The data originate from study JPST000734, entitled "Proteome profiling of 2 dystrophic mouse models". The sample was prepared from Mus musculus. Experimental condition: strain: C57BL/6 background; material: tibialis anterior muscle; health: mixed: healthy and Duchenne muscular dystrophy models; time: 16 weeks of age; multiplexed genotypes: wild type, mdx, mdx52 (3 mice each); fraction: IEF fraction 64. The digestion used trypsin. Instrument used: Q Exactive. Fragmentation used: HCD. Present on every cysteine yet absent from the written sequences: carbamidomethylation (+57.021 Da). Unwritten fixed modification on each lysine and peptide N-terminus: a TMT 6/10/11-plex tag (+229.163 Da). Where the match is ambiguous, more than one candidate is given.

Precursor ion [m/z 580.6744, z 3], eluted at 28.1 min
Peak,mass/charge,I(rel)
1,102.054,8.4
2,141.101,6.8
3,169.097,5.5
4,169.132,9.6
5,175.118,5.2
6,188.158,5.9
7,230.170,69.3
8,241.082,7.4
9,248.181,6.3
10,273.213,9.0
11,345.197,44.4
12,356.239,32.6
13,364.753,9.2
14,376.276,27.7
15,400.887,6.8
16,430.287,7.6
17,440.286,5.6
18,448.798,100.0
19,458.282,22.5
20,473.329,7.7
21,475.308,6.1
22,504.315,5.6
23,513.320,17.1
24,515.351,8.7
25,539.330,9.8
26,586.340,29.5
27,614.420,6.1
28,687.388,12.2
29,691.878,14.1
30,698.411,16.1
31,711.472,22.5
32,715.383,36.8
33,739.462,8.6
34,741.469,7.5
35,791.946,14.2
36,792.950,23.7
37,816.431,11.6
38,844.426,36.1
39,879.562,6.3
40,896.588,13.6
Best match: DLQEEPAPVRK
Probability: 0.99
Modifications: only the fixed ones; Molecular formula: C71[13C]8H132N18[15N]2O23; Monoisotopic mass: 1738.9983 Da; Matched intensity: 80%; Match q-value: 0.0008; Taxon: Mus musculus; Residues whose order the peaks leave open: P6-A7, P8-R10
Peak labels: Imm-E = 102.054 | int(PA-CO) = 141.101 | int(PA) = 169.097 | intact tag = 230.170 | b_1 = 345.197 | y_4-NH3²⁺ = 356.239 | y_4²⁺ = 364.753 | y_1 = 376.276 | a_2 = 430.287 | y_6-NH3²⁺ = 440.286 | y_6²⁺ = 448.798 | b_2 = 458.282 | y_7-H2O²⁺ = 504.315 | y_7²⁺ = 513.320 | y_2-NH3 = 515.351 | b_3 = 586.340 | y_3-NH3 = 614.420 | a_4 = 687.388 | y_10²⁺ = 698.411 | y_4-NH3 = 711.472 | b_4 = 715.383 | a_5 = 816.431 | b_5 = 844.426 | y_6-NH3 = 879.562 | y_6 = 896.588